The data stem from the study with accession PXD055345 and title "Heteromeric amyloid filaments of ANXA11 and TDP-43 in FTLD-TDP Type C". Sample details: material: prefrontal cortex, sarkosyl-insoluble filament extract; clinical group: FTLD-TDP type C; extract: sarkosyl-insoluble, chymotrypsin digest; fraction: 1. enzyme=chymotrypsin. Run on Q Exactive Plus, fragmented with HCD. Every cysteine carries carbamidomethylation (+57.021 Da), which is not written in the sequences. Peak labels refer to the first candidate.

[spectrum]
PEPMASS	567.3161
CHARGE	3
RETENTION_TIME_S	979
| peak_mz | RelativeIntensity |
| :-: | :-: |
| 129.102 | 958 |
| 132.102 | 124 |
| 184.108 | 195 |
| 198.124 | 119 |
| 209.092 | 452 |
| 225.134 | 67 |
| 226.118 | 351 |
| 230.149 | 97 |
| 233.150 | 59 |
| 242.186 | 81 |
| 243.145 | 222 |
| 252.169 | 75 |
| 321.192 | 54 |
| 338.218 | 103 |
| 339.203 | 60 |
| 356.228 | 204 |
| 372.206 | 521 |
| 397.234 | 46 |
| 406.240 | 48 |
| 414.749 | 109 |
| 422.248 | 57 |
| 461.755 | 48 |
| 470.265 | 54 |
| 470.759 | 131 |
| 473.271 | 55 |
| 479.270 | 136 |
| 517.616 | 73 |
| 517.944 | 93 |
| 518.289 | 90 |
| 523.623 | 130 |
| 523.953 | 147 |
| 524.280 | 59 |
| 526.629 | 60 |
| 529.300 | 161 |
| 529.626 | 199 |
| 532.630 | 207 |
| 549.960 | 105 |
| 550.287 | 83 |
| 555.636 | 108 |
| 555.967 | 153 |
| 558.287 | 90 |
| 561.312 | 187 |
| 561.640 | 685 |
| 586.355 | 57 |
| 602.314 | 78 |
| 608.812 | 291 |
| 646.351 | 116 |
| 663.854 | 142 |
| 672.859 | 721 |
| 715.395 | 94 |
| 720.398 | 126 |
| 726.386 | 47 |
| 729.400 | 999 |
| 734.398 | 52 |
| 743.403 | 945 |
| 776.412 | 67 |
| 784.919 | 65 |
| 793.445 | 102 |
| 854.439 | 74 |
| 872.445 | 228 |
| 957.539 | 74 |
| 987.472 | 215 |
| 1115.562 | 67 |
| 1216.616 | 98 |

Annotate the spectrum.
132.102 -> y1 +L; 233.150 -> y2 +T; 518.289 -> y4 +RE; 646.351 -> y5 +Q; 743.403 -> y6 +P; 372.206 -> y6^2; 872.445 -> y7 +E; 987.472 -> y8 +D; 1115.562 -> y9 +K; 558.287 -> y9^2; 1216.616 -> y10 +T; 608.812 -> y10^2; 672.859 -> y11^2 +K; 729.400 -> y12^2 +L; 793.445 -> y13^2 +K; 529.300 -> y13^3; 243.145 -> b2 +NK; 356.228 -> b3 +L; 414.749 -> b7^2; 957.539 -> b8 +E; 479.270 -> b8^2; 734.398 -> b12^2; 784.919 -> b13^2 +T; 854.439 -> y7-18; 663.854 -> y11-18^2; 720.398 -> y12-18^2; 225.134 -> b2-18; 226.118 -> b2-17; 338.218 -> b3-18; 339.203 -> b3-17; 406.240 -> b7-17^2; 470.265 -> b8-18^2; 470.759 -> b8-17^2; 776.412 -> b13-17^2; 561.312 -> p-18^3; 561.640 -> p-17^3; 230.149 -> internal KT; 242.186 -> internal KL; 473.271 -> internal KTKD

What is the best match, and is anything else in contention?
  NKLKTKDEPQRETL (prob. 99%)